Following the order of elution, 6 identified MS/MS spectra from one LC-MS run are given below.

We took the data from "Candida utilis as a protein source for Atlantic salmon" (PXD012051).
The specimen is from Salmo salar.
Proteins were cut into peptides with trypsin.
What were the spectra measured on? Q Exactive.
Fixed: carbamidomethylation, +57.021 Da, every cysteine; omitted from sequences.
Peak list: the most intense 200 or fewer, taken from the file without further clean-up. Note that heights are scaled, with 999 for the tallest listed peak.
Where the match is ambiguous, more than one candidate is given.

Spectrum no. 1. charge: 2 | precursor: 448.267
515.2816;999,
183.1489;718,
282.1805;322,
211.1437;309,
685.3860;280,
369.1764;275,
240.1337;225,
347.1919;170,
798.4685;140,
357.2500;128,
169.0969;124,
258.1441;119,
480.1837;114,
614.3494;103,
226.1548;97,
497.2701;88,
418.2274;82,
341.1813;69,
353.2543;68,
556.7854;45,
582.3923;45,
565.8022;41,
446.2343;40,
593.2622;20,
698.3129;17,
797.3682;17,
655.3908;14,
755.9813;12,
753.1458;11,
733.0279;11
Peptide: PLAVPAAEK
Reliability: 99%
Could also be: none in contention
Explained intensity: 84% | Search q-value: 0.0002
Peak annotations: y5 (515.2816), a2 (183.1489), b3 (282.1805), b2 (211.1437), y7 (685.3860), int PAAE (369.1764), int PAA (240.1337), y3 (347.1919), y8 (798.4685), int PA (169.0969), y5²⁺ (258.1441), y6 (614.3494), y5-H2O (497.2701), y4 (418.2274)

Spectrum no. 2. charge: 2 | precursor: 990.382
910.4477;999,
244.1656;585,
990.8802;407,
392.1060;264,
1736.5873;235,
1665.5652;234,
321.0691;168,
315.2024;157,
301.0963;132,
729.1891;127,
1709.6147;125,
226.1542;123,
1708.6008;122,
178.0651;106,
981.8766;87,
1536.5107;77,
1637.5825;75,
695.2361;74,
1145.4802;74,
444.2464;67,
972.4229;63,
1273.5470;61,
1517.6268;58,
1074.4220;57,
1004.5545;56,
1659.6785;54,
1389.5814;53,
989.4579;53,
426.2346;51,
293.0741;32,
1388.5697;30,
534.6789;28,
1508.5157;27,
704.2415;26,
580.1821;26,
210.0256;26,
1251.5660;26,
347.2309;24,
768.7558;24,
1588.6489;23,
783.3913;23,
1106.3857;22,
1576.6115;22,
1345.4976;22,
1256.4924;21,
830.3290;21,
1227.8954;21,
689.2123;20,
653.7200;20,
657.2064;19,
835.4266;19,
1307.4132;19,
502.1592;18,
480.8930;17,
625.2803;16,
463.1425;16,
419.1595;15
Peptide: CCAAEDQAACFTEEAPK with a sodium ion in place of a proton (+21.982 Da) (unlocalised)
Reliability: 90%
Could also be: none in contention
Peak annotations: y2 (244.1656), b3 (392.1060), b15 (1736.5873), b14 (1665.5652), b2 (321.0691), y3 (315.2024), a15+i (1709.6147), y2-H2O (226.1542), a15 (1708.6008), precursor-NH3²⁺ (981.8766), b13 (1536.5107), y10 (1145.4802), y4 (444.2464), y11 (1273.5470), y13 (1517.6268), y15 (1659.6785), y4-H2O (426.2346), a2 (293.0741), y12 (1388.5697), a13 (1508.5157), y14 (1588.6489), b6-H2O (689.2123), b4 (463.1425)

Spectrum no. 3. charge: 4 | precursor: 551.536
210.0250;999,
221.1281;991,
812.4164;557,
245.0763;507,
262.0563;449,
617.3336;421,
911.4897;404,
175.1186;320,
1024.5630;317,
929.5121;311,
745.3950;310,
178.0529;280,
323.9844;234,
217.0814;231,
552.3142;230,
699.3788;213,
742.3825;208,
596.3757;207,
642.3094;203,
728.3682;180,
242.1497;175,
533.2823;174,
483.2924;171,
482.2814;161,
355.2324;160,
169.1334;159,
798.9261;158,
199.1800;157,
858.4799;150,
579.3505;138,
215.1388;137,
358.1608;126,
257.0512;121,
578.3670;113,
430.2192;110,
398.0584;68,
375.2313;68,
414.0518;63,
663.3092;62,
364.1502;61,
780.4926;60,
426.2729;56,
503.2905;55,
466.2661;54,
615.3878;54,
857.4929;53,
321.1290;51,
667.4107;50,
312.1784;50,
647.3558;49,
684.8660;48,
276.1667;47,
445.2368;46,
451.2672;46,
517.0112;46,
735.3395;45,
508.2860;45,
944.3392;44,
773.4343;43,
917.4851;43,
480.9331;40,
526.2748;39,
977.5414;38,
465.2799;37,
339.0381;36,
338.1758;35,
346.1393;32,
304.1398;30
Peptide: TFDEIIDESKIVGLCGLHR via the M+1 peak
Reliability: 98%
Could also be: none in contention
Explained intensity: 32% | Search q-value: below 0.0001 | Taxon: Salmo salar
Peak annotations: a2 (221.1281), y7 (812.4164), y8 (911.4897), y1 (175.1186), y9 (1024.5630), y13²⁺ (742.3825), y5 (642.3094), y4 (482.2814), y14²⁺ (798.9261), int DEI (358.1608), b3 (364.1502), y2 (312.1784), y12²⁺ (684.8660), b3-H2O (346.1393)

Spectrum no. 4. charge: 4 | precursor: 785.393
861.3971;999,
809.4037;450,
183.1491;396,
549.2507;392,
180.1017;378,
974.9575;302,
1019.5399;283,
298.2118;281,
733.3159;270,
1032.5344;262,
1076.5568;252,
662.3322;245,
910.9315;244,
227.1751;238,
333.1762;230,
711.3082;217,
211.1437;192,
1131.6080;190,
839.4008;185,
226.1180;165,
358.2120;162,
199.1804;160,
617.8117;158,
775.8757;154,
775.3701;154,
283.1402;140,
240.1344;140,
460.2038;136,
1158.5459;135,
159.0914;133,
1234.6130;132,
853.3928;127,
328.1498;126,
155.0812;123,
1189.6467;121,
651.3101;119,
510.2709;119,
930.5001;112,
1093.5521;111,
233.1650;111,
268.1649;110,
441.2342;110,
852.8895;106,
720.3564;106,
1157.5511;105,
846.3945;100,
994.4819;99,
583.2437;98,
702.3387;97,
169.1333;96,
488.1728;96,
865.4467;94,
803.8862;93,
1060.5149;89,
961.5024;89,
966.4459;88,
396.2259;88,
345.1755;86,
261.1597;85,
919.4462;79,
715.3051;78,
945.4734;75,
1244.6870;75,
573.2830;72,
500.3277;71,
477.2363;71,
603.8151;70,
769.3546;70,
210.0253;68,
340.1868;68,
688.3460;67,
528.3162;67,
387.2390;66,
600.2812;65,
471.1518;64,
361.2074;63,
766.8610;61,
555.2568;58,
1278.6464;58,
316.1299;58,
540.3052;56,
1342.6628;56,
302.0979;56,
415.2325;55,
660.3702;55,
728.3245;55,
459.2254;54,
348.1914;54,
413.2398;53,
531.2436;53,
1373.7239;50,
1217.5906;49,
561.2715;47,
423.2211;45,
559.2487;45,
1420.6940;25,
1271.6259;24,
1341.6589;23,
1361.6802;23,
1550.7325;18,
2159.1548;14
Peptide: DTTQHQKPANIWEGDVQLGPIFISEKDA via the M+1 peak
Reliability: 98%
Could also be: none in contention
Explained intensity: 58% | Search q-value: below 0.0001 | Taxon: Salmo salar
Peak annotations: b15²⁺ (861.3971), y7 (809.4037), int PI-CO (183.1491), y5 (549.2507), b17²⁺ (974.9575), y9 (1019.5399), y10 (1076.5568), y6 (662.3322), b16²⁺ (910.9315), y3 (333.1762), b6 (711.3082), int PI (211.1437), b7 (839.4008), int PIF (358.2120), b11²⁺ (617.8117), b13²⁺+i (775.8757), b13²⁺ (775.3701), int PAN (283.1402), int SEKD (460.2038), immonium W (159.0914), b11 (1234.6130), b15-NH3²⁺+i (853.3928), int GP (155.0812), y11 (1189.6467), y9²⁺ (510.2709), int IF-CO (233.1650), int LGP (268.1649), b15-NH3²⁺ (852.8895), b5 (583.2437), b12-NH3²⁺ (702.3387), b14²⁺ (803.8862), b17-NH3²⁺ (966.4459), int PANI (396.2259), int SEK (345.1755), int IF (261.1597), int FISE (477.2363), b13-NH3²⁺ (766.8610), int WE (316.1299), int EGD (302.0979), int GPIF (415.2325), int FIS (348.1914), y5-H2O (531.2436), b11-NH3 (1217.5906), b10²⁺ (561.2715), b12 (1420.6940)

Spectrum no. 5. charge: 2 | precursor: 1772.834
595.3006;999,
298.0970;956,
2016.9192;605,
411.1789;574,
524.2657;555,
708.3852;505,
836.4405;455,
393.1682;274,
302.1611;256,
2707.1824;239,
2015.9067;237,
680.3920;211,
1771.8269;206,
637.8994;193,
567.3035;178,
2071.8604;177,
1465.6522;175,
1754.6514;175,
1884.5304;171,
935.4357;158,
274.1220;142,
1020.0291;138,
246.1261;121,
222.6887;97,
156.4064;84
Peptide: HCILAIQPDTEFTPPELDASSFHMGPELCTK via the M+3 peak
Reliability: 90%
Could also be: none in contention
Explained intensity: 78% | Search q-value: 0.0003
Peak annotations: b5 (595.3006), b2 (298.0970), y18+i (2016.9192), b3 (411.1789), b4 (524.2657), b6 (708.3852), b7 (836.4405), b3-H2O (393.1682), y18 (2015.9067), a6 (680.3920), a5 (567.3035), y26-NH3²⁺ (1465.6522), y8 (935.4357), int CI (274.1220), int CI-CO (246.1261)

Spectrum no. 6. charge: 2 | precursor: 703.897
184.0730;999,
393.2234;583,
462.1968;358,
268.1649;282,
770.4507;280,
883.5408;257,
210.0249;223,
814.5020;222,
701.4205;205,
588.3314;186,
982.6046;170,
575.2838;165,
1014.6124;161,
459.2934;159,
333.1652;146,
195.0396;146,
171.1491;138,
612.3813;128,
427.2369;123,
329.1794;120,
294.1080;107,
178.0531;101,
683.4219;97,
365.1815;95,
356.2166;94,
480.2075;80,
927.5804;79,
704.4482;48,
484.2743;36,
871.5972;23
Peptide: GDVVSILLELQAK with a sodium ion in place of a proton (+21.982 Da) (unlocalised)
Reliability: 90%
Could also be: none in contention
Peak annotations: b5-H2O (462.1968), y7 (814.5020), y6 (701.4205), y5 (588.3314), b6-H2O (575.2838), y9 (1014.6124), y4 (459.2934), b2 (195.0396), y3-NH3 (329.1794), b3 (294.1080), y6-H2O (683.4219), int LLE (356.2166), b5 (480.2075), y8 (927.5804), int LELQ (484.2743)